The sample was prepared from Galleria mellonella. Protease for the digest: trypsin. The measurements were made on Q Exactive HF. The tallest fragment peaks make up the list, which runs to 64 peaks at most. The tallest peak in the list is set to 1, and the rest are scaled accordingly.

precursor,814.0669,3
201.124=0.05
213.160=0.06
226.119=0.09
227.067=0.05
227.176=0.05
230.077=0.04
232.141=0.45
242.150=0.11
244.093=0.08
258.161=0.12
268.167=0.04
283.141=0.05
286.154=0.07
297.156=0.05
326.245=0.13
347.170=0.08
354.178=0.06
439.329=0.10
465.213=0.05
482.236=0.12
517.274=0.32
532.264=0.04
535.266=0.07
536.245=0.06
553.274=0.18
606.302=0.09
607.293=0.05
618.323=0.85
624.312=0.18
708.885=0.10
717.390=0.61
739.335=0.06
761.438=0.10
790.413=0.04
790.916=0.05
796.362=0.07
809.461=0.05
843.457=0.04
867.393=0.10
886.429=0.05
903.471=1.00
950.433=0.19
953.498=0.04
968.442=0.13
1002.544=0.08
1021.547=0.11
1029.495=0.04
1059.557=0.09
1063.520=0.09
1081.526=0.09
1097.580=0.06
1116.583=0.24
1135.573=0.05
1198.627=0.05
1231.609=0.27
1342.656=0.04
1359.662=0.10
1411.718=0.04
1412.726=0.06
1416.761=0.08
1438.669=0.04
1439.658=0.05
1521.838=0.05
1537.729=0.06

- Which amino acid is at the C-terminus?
  Arginine [R].

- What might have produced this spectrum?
  1. AGAGPQAAN[Deamidated]GATLQDGGVWVTGLDGR, very high, 98%

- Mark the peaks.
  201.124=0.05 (int(VT))
213.160=0.06 (unassigned)
226.119=0.09 (int(PQ))
227.067=0.05 (unassigned)
227.176=0.05 (unassigned)
230.077=0.04 (int(DGG))
232.141=0.45 (y2)
242.150=0.11 (int(LQ))
244.093=0.08 (int(QD))
258.161=0.12 (int(VW-CO))
268.167=0.04 (unassigned)
283.141=0.05 (int(GPQ))
286.154=0.07 (int(VW))
297.156=0.05 (int(PQA))
326.245=0.13 (unassigned)
347.170=0.08 (y3)
354.178=0.06 (b5)
439.329=0.10 (unassigned)
465.213=0.05 (b6-NH3)
482.236=0.12 (b6)
517.274=0.32 (y5)
532.264=0.04 (unassigned)
535.266=0.07 (b7-H2O)
536.245=0.06 (b7-NH3)
553.274=0.18 (b7)
606.302=0.09 (b8-H2O)
607.293=0.05 (unassigned)
618.323=0.85 (y6)
624.312=0.18 (b8)
708.885=0.10 (unassigned)
717.390=0.61 (y7)
739.335=0.06 (b9)
761.438=0.10 (unassigned)
790.413=0.04 (unassigned)
790.916=0.05 (unassigned)
796.362=0.07 (b10)
809.461=0.05 (unassigned)
843.457=0.04 (unassigned)
867.393=0.10 (b11)
886.429=0.05 (unassigned)
903.471=1.00 (y8)
950.433=0.19 (b12-H2O)
953.498=0.04 (unassigned)
968.442=0.13 (b12)
1002.544=0.08 (y9)
1021.547=0.11 (unassigned)
1029.495=0.04 (unassigned)
1059.557=0.09 (y10)
1063.520=0.09 (b13-H2O)
1081.526=0.09 (b13)
1097.580=0.06 (unassigned)
1116.583=0.24 (y11)
1135.573=0.05 (unassigned)
1198.627=0.05 (unassigned)
1231.609=0.27 (y12)
1342.656=0.04 (unassigned)
1359.662=0.10 (y13)
1411.718=0.04 (unassigned)
1412.726=0.06 (unassigned)
1416.761=0.08 (unassigned)
1438.669=0.04 (b17)
1439.658=0.05 (unassigned)
1521.838=0.05 (unassigned)
1537.729=0.06 (b18)

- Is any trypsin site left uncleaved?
  No site was missed.

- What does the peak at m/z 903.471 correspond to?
  m/z 903.471 is assigned as y8, that is, the last 8 residues (WVTGLDGR), charge 1+.

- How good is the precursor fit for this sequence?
  Calculated m/z: 814.0666; error: +0.4 ppm.